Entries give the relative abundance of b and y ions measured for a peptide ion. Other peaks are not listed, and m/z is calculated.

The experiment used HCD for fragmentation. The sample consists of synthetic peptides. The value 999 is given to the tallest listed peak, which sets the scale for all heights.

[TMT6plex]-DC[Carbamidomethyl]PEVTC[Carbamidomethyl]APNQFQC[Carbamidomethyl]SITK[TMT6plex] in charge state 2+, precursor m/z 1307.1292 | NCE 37
731.323/999 "b(4)"
345.197/719 "b(1)"
477.323/699 "y(2)"
505.228/699 "b(2)"
830.392/619 "b(5)"
376.276/569 "y(1)"
1162.507/410 "b(8)"
837.470/400 "y(5)"
1091.470/350 "b(7)"
677.440/320 "y(4)"
931.439/300 "b(6)"
965.529/220 "y(6)"
590.407/190 "y(3)"
1451.751/190 "y(10)"
1112.597/140 "y(7)"
602.281/90 "b(3)"
1240.656/60 "y(8)"
1373.603/40 "b(10)"
1522.789/40 "y(11)"

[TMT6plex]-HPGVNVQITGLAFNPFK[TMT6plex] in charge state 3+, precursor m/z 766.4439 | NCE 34
620.397/999 "y(3)"
481.274/829 "b(7)++"
367.711/340 "b(5)++"
616.851/330 "b(10)++"
734.440/330 "y(4)"
367.229/310 "b(1)"
417.245/290 "b(6)++"
376.276/270 "y(1)"
537.817/260 "b(8)++"
881.508/210 "y(5)"
310.702/140 "y(3)++"
523.344/140 "y(2)"
833.483/140 "b(6)"
961.542/130 "b(7)"
952.545/120 "y(6)"
673.393/90 "b(11)++"
588.340/80 "b(9)++"
708.912/70 "b(12)++"
1074.626/50 "b(8)"
1122.651/40 "y(8)"
1223.699/40 "y(9)"
1232.695/30 "b(10)"
521.303/20 "b(3)"
1065.629/20 "y(7)"
464.282/10 "b(2)"
1175.673/10 "b(9)"
1416.816/10 "b(12)"

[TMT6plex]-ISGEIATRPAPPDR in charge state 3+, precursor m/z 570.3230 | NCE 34
175.119/999 "y(1)"
767.925/430 "b(13)++"
529.314/280 "b(8)++"
547.309/280 "y(10)++"
652.341/240 "y(6)"
616.350/210 "b(4)"
613.359/180 "b(10)++"
343.254/100 "b(1)"
484.251/100 "y(4)"
683.857/70 "y(13)++"
729.434/70 "b(5)"
326.674/60 "y(6)++"
242.629/40 "y(4)++"
800.472/40 "b(6)"
387.199/20 "y(3)"
430.286/20 "b(2)"
455.249/20 "y(8)++"
487.308/20 "b(3)"
555.289/20 "y(5)"
661.885/20 "b(11)++"
404.725/10 "y(7)++"
490.767/10 "y(9)++"
640.341/10 "y(12)++"
901.519/10 "b(7)"

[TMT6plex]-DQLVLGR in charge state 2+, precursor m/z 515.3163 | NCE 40
685.436/999 "y(6)"
586.340/899 "b(3)"
473.256/699 "b(2)"
175.119/519 "y(1)"
345.197/350 "b(1)"
232.140/110 "y(2)"
798.492/110 "b(5)"
444.293/100 "y(4)"
557.377/100 "y(5)"

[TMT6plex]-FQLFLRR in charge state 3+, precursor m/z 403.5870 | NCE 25
505.297/999 "b(2)"
175.119/799 "y(1)"
618.381/699 "b(3)"
517.821/599 "b(6)++"
377.239/200 "b(1)"
765.450/200 "b(4)"
444.304/100 "y(3)"
591.373/100 "y(4)"